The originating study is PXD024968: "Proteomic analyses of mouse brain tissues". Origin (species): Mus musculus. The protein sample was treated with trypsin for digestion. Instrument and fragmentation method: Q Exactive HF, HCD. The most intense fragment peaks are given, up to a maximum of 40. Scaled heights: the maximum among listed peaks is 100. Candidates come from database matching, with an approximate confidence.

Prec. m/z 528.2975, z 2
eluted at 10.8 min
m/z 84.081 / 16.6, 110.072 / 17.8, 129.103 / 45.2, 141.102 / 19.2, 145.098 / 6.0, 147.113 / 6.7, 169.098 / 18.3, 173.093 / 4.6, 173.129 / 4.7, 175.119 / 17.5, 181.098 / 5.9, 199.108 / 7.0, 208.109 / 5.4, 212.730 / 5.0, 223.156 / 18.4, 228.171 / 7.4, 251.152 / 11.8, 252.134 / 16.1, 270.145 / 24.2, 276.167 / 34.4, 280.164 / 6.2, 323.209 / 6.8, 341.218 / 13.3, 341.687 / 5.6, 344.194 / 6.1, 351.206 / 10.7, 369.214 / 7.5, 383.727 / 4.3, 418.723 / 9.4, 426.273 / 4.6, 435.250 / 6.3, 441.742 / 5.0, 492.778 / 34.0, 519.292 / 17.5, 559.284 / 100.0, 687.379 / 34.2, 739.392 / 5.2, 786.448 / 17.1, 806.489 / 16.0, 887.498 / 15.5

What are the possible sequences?
APTVKPGETR (prob. 99%)

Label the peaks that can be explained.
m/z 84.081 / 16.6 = imm(K-NH3), 110.072 / 17.8 = unknown, 129.103 / 45.2 = unknown, 141.102 / 19.2 = a2, 145.098 / 6.0 = unknown, 147.113 / 6.7 = unknown, 169.098 / 18.3 = b2, 173.093 / 4.6 = unknown, 173.129 / 4.7 = unknown, 175.119 / 17.5 = y1, 181.098 / 5.9 = int. PT-H2O, 199.108 / 7.0 = int. PT, 208.109 / 5.4 = unknown, 212.730 / 5.0 = unknown, 223.156 / 18.4 = unknown, 228.171 / 7.4 = int. VK, 251.152 / 11.8 = unknown, 252.134 / 16.1 = b3-H2O, 270.145 / 24.2 = b3, 276.167 / 34.4 = y2, 280.164 / 6.2 = unknown, 323.209 / 6.8 = unknown, 341.218 / 13.3 = a4, 341.687 / 5.6 = unknown, 344.194 / 6.1 = y6++, 351.206 / 10.7 = b4-H2O, 369.214 / 7.5 = b4, 383.727 / 4.3 = unknown, 418.723 / 9.4 = unknown, 426.273 / 4.6 = int. PTVK, 435.250 / 6.3 = y8-H2O++, 441.742 / 5.0 = unknown, 492.778 / 34.0 = y9++, 519.292 / 17.5 = precursor-H2O++, 559.284 / 100.0 = y5, 687.379 / 34.2 = y6, 739.392 / 5.2 = unknown, 786.448 / 17.1 = y7, 806.489 / 16.0 = unknown, 887.498 / 15.5 = y8

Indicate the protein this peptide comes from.
Titin (Ttn, A2ASS6), residues 862 to 871.

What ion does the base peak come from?
What appears at m/z 559.284 is y5, namely the last 5 residues (PGETR), charge 1+.